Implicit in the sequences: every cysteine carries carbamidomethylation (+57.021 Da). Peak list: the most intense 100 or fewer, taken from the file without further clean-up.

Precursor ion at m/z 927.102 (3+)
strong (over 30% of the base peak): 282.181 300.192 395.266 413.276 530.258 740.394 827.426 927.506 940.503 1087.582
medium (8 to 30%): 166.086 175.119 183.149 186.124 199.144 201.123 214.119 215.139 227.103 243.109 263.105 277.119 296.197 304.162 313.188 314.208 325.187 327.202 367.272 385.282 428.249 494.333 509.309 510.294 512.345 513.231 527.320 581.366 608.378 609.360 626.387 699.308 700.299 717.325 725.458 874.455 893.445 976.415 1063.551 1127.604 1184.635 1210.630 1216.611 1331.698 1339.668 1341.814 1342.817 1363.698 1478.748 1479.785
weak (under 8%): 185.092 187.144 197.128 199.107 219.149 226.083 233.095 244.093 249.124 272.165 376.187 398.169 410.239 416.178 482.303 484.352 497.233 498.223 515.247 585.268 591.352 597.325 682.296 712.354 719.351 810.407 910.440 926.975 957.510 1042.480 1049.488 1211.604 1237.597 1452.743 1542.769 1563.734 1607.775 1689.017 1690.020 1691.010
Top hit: NQTGTTNPLNMEDFEFISPIPEER
Est. probability: 99%
Formula: C120H183N31O43S; Monoisotopic mass: 2778.2807 Da; Share of listed intensity explained: 35%; Backbone bonds with an ion: 12 of 23; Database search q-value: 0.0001; Source protein: aralkylamine N-acetyltransferase (g.12878, A0A1B6FHD1); Location: 61-84; Neutral mass: 2778.284 Da
Peaks accounted for:
ion	m/z
y1	175.119
y2	304.162
y4	530.258
y6	740.394
y7	827.426
y8	940.503
y9	1087.582
y10	1216.611
y11	1363.698
y13	1607.775
b2	243.109
b7	717.325
y3-NH3	416.178
y4-NH3	513.231
y7-NH3	810.407
b2-NH3	226.083
b6-H2O	585.268
b7-H2O	699.308
b7-NH3	700.299
b9-NH3	910.440
internal NPL	325.187

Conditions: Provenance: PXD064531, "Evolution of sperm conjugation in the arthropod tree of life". Cleavage enzyme: trypsin. The spectra were recorded on Orbitrap Fusion Lumos.